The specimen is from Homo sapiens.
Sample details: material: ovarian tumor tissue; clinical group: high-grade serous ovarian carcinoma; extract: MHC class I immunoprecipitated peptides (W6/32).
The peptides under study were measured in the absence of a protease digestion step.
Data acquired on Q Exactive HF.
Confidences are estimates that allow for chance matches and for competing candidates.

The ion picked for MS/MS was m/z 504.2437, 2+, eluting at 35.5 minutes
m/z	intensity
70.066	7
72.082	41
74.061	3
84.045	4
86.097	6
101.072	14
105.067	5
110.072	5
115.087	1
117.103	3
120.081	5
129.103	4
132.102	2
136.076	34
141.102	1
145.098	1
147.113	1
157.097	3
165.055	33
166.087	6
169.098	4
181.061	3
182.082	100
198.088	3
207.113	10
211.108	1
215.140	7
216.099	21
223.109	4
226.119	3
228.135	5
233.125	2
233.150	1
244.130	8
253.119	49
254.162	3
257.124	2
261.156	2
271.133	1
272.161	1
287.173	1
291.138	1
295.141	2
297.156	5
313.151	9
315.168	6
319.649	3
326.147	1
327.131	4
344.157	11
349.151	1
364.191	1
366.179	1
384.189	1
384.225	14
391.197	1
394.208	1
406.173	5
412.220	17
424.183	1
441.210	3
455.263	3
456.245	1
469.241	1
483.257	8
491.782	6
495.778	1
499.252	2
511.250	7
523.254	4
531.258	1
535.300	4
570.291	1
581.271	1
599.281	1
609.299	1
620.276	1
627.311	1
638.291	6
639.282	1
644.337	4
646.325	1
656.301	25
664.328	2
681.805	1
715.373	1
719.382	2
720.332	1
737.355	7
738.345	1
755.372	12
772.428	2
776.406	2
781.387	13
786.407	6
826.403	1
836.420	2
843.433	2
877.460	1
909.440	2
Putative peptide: SQQPASGVAY - secure
Mods: none
Elemental formula: C43H66N12O16
Theoretical neutral mass: 1006.4720 Da
Share of listed intensity explained: 67%
Bonds covered: 7 of 9
Source protein: Zinc finger RNA-binding protein (ZFR, Q96KR1)
Observed mass: 1006.473 Da
Stretches of unproven order: S1-Q2, A5-S6
Fragment annotation: 182.082 [y1 +Y], 253.119 [y2 +A], 664.328 [y7], 216.099 [b2 +SQ], 344.157 [b3 +Q], 441.210 [b4 +P], 599.281 [b6 +AS], 656.301 [b7 +G], 755.372 [b8 +V], 826.403 [b9 +A], 391.197 [y4-H2O], 646.325 [y7-H2O], 198.088 [b2-H2O], 326.147 [b3-H2O], 327.131 [b3-NH3], 424.183 [b4-NH3], 581.271 [b6-H2O], 638.291 [b7-H2O], 737.355 [b8-H2O], 738.345 [b8-NH3], 129.103 [internal-GV-CO], 141.102 [internal-PA-CO], 157.097 [internal-GV], 169.098 [internal-PA], 226.119 [internal-QP], 228.135 [internal-GVA], 244.130 [internal-SGV], 257.124 [internal-QQ], 297.156 [internal-QPA], 313.151 [internal-PASG], 315.168 [internal-ASGV], 384.189 [internal-QPAS], 412.220 [internal-PASGV], 483.257 [internal-PASGVA], 70.066 [immonium P], 72.082 [immonium V], 84.045 [immonium Q-NH3], 101.072 [immonium Q], 136.076 [immonium Y]
Apparently also in the isolation window: RPPPSPSGTL [z=2] - 132.102 [y1], 233.150 [y2], 254.162 [b2], 535.300 [b5], 719.382 [b7], 776.406 [b8], 877.460 [b9]